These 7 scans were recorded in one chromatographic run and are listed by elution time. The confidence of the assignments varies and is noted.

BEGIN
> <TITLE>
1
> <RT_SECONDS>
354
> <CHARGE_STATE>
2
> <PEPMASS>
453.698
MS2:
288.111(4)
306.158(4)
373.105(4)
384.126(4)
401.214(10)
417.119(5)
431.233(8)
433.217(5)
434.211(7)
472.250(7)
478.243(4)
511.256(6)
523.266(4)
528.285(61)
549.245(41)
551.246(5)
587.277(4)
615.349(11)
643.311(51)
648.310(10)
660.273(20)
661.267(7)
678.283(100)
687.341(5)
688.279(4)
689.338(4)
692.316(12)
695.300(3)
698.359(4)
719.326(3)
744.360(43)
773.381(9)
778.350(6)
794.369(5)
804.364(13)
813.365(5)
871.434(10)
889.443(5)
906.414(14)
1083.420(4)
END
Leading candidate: EVEDQMR
Estimated confidence: 0.80
Observed mass: 905.381 Da
Marked peaks: 306.158 y2 | 434.211 y3 | 549.245 y4 | 660.273 y5-H2O | 661.267 y5-NH3 | 678.283 y5

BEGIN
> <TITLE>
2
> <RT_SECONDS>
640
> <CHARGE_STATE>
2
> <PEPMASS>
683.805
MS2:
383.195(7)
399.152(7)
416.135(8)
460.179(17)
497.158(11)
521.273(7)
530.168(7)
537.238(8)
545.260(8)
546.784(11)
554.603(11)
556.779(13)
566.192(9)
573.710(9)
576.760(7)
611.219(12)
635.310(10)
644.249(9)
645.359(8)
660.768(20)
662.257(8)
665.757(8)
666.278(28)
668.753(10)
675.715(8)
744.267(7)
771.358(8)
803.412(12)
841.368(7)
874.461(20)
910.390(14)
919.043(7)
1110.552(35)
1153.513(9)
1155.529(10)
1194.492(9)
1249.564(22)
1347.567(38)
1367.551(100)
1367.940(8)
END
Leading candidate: no reliable match
Observed mass: 1365.595 Da

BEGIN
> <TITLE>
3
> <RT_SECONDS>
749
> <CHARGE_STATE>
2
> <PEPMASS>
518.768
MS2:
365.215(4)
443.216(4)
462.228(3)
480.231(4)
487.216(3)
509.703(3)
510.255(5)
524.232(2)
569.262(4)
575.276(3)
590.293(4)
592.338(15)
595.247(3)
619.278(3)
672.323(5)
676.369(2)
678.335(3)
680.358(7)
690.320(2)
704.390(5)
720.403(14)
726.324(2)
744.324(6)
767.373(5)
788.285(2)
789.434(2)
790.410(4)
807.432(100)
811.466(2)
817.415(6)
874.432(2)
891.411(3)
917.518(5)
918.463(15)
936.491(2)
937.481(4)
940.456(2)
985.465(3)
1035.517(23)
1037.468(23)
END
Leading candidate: TQSQNIFAK
Estimated confidence: 0.75
Observed mass: 1035.521 Da
Marked peaks: 365.215 y3 | 510.255 precursor-NH3++ | 592.338 y5 | 672.323 b6 | 720.403 y6 | 789.434 y7-H2O | 790.410 y7-NH3 | 807.432 y7 | 918.463 y8-NH3
Probable second peptide in the scan: YGHSIDAFK, 2+, precursor 519.25. Ions: 680.358 y6 | 744.324 b7 | 817.415 y7 | 874.432 y8

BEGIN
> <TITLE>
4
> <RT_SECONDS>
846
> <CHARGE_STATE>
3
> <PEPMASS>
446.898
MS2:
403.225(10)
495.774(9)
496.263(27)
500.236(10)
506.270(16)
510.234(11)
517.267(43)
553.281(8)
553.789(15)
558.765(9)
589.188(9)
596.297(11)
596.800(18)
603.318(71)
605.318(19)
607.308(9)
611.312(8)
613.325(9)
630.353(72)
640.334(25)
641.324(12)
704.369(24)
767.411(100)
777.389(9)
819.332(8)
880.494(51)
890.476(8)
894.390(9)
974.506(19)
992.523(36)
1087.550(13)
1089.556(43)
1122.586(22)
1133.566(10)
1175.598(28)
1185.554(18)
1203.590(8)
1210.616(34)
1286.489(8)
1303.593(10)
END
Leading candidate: ESNQLHLNVER
Estimated confidence: 0.98
Modifications: none
Explained intensity: 45%
Bond coverage: 7 of 10
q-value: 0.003
Source protein: Actin-like ATPase domain-containing protein (PDIGIT_LOCUS13669, A0A9W4UPE7)
Observed mass: 1337.672 Da
Order taken from the database: N3-Q4, V9-R11
Marked peaks: 403.225 y3 | 495.774 y8-H2O++ | 496.263 y8-NH3++ | 500.236 y4-NH3 | 517.267 y4 | 553.281 y9-NH3++ | 596.800 y10-NH3++ | 605.318 y10++ | 613.325 y5-NH3 | 630.353 y5 | 767.411 y6 | 880.494 y7 | 1122.586 y9

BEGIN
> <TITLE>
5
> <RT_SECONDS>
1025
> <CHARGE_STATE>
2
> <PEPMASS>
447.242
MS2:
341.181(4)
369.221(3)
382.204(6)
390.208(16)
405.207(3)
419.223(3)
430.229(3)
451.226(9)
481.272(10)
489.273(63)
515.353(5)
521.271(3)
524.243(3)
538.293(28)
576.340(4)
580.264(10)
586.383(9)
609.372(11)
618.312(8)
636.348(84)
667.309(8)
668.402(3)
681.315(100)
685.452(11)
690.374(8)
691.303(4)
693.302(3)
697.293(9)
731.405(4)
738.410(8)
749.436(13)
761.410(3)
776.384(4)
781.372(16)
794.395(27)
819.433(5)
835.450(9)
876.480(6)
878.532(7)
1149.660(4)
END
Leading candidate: GSLFVTNR
Estimated confidence: 0.80
Observed mass: 892.469 Da
Marked peaks: 390.208 y3 | 405.207 b4 | 489.273 y4 | 636.348 y5 | 749.436 y6 | 819.433 y7-NH3

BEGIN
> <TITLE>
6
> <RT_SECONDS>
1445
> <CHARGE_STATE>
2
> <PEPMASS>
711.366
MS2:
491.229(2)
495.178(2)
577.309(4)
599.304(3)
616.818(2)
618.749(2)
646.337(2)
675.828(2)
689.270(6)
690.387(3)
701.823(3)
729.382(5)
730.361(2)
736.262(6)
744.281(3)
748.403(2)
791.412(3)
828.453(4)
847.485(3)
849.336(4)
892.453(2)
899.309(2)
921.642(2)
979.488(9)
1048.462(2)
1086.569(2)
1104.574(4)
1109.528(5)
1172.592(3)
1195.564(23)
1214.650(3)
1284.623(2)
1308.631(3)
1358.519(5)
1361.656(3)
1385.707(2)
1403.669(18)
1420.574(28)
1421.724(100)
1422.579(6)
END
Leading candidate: ILSESTSDEILSK
Estimated confidence: 0.90
Modifications: none
Explained intensity: 50%
Bond coverage: 5 of 12
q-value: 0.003
Source protein: E3 ubiquitin-protein ligase listerin (PDIGIT_LOCUS8616, A0A9W4UIC9)
Observed mass: 1420.717 Da
Order taken from the database: S3-E4, S7-K13
Marked peaks: 791.412 y7 | 892.453 y8 | 979.488 y9 | 1195.564 y11 | 1308.631 y12 | 1421.724 precursor

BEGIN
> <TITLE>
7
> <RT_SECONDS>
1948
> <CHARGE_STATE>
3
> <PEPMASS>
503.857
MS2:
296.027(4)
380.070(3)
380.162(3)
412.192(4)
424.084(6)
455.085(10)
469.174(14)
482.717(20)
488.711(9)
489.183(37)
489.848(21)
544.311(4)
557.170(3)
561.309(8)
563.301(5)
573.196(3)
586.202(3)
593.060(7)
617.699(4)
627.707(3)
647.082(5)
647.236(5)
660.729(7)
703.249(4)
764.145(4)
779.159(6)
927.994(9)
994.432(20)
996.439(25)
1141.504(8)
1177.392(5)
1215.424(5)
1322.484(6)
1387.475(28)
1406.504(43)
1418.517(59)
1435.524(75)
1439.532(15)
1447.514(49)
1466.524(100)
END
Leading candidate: no confident match
Observed mass: 1508.549 Da

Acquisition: Source species: Periconia digitata. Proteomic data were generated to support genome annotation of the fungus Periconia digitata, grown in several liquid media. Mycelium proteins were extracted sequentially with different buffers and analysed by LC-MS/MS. Sample details: strain: Y3 (CNCM I-4278); material: mycelium. The protease used was trypsin. Instrument of acquisition: timsTOF Pro.